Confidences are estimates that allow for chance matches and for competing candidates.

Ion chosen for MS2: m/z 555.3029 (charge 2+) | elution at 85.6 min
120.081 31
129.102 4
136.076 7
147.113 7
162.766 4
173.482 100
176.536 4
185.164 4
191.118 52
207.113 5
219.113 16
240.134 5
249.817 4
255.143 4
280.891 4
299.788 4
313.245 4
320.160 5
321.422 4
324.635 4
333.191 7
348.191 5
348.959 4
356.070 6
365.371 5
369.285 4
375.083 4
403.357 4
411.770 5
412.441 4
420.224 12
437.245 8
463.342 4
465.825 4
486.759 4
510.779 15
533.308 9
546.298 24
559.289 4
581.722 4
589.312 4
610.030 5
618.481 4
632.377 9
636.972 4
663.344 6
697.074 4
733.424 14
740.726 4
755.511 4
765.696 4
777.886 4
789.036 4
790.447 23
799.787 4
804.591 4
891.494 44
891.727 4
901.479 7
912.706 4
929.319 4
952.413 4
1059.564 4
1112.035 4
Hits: {"AFTGTVISWK": 0.99}
Chemical formula: C53H80N12O14
Theoretical neutral mass: 1108.5917 Da
Bond coverage: 8 of 9
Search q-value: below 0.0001
Taxon: Chlamydomonas reinhardtii
Order taken from the database: A1-F2
Annotated peaks:
120.081 31 immonium F
129.102 4 y1-H2O
136.076 7 ?
147.113 7 y1
162.766 4 ?
173.482 100 ?
176.536 4 ?
185.164 4 ?
191.118 52 a2
207.113 5 ?
219.113 16 b2
240.134 5 ?
249.817 4 ?
255.143 4 ?
280.891 4 ?
299.788 4 ?
313.245 4 ?
320.160 5 b3
321.422 4 ?
324.635 4 ?
333.191 7 y2
348.191 5 ?
348.959 4 ?
356.070 6 ?
365.371 5 ?
369.285 4 ?
375.083 4 ?
403.357 4 ?
411.770 5 ?
412.441 4 ?
420.224 12 y3
437.245 8 y8-H2O²⁺
463.342 4 ?
465.825 4 ?
486.759 4 ?
510.779 15 y9-H2O²⁺
533.308 9 y4
546.298 24 prec-H2O²⁺
559.289 4 b6-H2O
581.722 4 ?
589.312 4 ?
610.030 5 ?
618.481 4 ?
632.377 9 y5
636.972 4 ?
663.344 6 ?
697.074 4 ?
733.424 14 y6
740.726 4 ?
755.511 4 ?
765.696 4 ?
777.886 4 ?
789.036 4 ?
790.447 23 y7
799.787 4 ?
804.591 4 ?
891.494 44 y8
891.727 4 ?
901.479 7 ?
912.706 4 ?
929.319 4 ?
952.413 4 ?
1059.564 4 ?
1112.035 4 ?

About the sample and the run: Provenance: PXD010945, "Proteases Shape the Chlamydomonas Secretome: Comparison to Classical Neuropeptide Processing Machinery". The material is from Chlamydomonas reinhardtii. Experimental condition: material: soluble secretome of mating gametes; extract: SDS-PAGE gel slice, tryptic digest. The sample was digested using trypsin. Setup: Orbitrap Fusion, HCD.